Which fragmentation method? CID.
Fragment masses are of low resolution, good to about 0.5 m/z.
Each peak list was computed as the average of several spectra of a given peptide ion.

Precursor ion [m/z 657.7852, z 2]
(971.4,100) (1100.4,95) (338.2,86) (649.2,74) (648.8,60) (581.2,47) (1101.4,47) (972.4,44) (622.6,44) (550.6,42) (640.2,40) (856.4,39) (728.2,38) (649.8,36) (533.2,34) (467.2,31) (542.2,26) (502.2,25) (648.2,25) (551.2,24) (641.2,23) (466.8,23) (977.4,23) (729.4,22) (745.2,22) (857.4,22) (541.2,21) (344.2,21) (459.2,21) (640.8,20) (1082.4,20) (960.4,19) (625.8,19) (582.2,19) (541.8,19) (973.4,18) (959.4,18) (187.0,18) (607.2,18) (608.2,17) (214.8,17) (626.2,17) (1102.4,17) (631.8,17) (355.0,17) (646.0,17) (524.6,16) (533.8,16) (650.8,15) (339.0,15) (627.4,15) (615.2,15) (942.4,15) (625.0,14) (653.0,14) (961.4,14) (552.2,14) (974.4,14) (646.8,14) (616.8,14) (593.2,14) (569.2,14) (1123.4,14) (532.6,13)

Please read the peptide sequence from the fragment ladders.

Taking the precursor at m/z 657.7852 with its charge of 2+, we get a neutral mass of 1313.556 Da.

y series, read from the C-terminus, beginning at water plus a proton (19.018):
y2 338.2: +319.2 = a gap consistent with R + Y
y3 467.2: +129.0 = E
y4 581.2: +114.0 = N
y5 728.2: +147.0 = a gap consistent with F, or M(+15.99)
y6 856.4: +128.2 = K/Q
y7 971.4: +115.0 = D
y8 1100.4: +129.0 = E
How far from the last y ion to MH+? 214.2 = a gap consistent with D + V, or L/I + T

b ladder (N-terminus first), start = proton (1.007):
b 344.2: +343.2 = residues left unassigned
b 459.2: +115.0 = D
b 977.4: +518.2 = residues left unassigned
From the last b ion to the whole peptide (MH+ - H2O): 319.2 = a gap consistent with R + Y

So far the sequence reads [214.2 Da]ED(K/Q)[147.0 Da]NE[319.2 Da], with masses in place of the unread parts.

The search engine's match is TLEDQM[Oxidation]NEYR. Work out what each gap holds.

TL accounts for the 214.2 gap (calc. 214.132).
M[Oxidation] accounts for the 147.0 gap (calc. 147.035).
YR accounts for the 319.2 gap (calc. 319.164).
Its calculated mass is 1313.556 Da, and the precursor gives 1313.556.

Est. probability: 99%
Peak annotations: 338.2 = y2, 344.2 = b3, 459.2 = b4, 467.2 = y3, 550.6 = y8²⁺, 569.2 = b5-H2O, 581.2 = y4, 582.2 = y4 isotope, 607.2 = y9²⁺, 648.8 = precursor-H2O²⁺, 728.2 = y5, 856.4 = y6, 857.4 = y6 isotope, 959.4 = b8-H2O, 960.4 = b8-NH3, 961.4 = b8-NH3 isotope, 971.4 = y7, 972.4 = y7 isotope, 977.4 = b8, 1082.4 = y8-H2O, 1100.4 = y8, 1101.4 = y8 isotope, 1123.4 = b9-NH3